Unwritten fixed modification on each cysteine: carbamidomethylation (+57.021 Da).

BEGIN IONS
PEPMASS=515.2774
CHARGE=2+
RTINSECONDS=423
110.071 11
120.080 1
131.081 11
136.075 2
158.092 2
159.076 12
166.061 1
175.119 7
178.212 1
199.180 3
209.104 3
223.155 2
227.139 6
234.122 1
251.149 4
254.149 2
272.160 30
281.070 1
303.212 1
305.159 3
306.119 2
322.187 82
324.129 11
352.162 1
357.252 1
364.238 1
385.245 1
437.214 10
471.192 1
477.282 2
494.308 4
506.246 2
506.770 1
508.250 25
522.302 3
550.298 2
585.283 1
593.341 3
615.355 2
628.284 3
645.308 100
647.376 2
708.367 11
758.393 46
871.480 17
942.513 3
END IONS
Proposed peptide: SALLHADFR
Assignment confidence: almost certain
Elemental formula: C46H72N14O13
Precursor error: -0.1 ppm
Share of listed intensity explained: 92%
Cleavages seen: 8 of 8
Peak assignments:
immonium H 110.07
immonium F 120.08
a2 131.08
y1-NH3 158.09
b2 159.08
y1 175.12
int. HA 209.10
int. LH-CO 223.16
int. LH 251.15
b3-H2O 254.15
b3 272.16
y2-NH3 305.16
y2 322.19
int. HAD 324.13
a4 357.25
b4 385.25
y3 437.21
a5 494.31
y4 508.25
b5 522.30
b6 593.34
y5-NH3 628.28
y5 645.31
b7 708.37
y6 758.39
y7 871.48
y8 942.51

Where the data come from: Experimental condition: material: cells. Protein digestion was performed with trypsin. The spectra were recorded on Orbitrap Fusion Lumos.